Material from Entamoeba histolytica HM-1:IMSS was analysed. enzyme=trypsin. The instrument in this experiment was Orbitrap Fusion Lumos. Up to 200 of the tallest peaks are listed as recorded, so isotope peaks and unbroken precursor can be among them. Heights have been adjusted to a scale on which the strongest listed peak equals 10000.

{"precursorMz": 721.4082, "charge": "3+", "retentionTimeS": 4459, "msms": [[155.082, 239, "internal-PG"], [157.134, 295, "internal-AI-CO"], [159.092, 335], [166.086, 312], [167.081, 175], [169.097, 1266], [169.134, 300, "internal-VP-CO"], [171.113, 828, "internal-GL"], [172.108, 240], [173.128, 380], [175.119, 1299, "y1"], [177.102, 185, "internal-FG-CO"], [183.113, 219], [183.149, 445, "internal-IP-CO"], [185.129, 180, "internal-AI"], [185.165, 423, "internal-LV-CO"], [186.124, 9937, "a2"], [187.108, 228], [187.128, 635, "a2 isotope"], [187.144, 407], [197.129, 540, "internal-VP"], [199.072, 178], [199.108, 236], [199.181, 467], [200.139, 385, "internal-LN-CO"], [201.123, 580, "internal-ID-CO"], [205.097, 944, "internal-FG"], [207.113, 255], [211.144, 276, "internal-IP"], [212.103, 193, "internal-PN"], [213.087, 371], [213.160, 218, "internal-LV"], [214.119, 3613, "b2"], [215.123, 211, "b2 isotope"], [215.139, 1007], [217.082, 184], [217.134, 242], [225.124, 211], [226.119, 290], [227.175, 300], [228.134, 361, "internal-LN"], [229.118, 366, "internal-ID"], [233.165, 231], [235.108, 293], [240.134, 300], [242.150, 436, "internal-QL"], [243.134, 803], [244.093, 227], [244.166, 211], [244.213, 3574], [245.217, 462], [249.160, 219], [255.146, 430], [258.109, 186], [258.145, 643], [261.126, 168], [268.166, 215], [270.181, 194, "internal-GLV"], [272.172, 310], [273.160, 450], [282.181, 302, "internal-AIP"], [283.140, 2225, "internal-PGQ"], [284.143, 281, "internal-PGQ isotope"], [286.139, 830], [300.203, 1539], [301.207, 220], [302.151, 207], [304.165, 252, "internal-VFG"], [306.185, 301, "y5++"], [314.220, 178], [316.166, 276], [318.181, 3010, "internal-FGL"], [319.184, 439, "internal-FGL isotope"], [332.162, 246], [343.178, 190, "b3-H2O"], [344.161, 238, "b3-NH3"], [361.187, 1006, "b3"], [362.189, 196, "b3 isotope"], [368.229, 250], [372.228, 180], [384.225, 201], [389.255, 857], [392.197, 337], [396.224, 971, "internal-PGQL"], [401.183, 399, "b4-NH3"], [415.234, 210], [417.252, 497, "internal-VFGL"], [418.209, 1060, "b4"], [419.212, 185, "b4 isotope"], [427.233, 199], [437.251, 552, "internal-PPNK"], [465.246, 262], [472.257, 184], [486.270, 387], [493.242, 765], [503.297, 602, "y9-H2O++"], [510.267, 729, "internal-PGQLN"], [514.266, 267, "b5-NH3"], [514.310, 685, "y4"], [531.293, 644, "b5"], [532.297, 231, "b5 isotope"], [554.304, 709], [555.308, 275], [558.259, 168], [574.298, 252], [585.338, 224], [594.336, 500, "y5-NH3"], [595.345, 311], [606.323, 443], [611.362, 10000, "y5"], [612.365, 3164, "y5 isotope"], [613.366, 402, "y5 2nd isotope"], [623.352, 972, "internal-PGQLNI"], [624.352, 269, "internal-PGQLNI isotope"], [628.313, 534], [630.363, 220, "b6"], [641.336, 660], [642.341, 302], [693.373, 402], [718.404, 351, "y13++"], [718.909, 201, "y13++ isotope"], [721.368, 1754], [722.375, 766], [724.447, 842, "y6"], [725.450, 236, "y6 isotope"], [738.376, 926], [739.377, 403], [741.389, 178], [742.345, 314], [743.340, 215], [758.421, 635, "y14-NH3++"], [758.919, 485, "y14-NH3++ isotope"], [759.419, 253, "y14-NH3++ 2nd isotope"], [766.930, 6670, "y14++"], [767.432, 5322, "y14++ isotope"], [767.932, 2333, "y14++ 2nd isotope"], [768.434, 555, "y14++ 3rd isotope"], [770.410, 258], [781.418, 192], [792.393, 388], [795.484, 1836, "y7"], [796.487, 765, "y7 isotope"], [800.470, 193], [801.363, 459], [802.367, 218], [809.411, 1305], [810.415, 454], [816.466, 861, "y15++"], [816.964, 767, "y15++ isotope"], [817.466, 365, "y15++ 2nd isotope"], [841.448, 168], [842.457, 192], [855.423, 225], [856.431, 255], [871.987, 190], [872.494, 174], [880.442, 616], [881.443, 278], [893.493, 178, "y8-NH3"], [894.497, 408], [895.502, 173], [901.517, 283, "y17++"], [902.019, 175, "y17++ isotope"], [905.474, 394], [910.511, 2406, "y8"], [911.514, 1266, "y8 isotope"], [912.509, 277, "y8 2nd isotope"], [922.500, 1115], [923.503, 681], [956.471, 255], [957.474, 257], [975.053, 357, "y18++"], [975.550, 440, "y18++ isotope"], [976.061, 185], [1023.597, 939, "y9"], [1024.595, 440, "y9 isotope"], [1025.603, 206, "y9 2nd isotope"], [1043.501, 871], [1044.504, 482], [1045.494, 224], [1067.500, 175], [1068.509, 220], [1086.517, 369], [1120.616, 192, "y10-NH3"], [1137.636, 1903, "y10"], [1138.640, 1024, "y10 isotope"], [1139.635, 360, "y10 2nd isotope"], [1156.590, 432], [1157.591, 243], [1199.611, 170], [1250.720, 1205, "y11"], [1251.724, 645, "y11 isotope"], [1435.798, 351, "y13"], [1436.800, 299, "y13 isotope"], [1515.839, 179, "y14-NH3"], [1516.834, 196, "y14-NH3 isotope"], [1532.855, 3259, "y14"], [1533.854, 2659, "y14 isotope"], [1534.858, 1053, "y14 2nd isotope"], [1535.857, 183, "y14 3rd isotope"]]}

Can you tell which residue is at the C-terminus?
Residue: arginine (R).

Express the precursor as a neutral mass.
With 1.00728 as the proton mass, (m/z − 1.00728) × 3 = 2161.203 Da.

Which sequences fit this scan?
NVFGLVPGQLNIDAIPPNKR
Posterior probability: 0.99

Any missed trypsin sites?
1; cleavage was missed after K19.

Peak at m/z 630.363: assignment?
mz=630.363; ion=b6; description=the first 6 residues (NVFGLV), charge 1+

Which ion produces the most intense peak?
You are looking at y5 at m/z 611.362, which corresponds to the last 5 residues (PPNKR), charge 1+.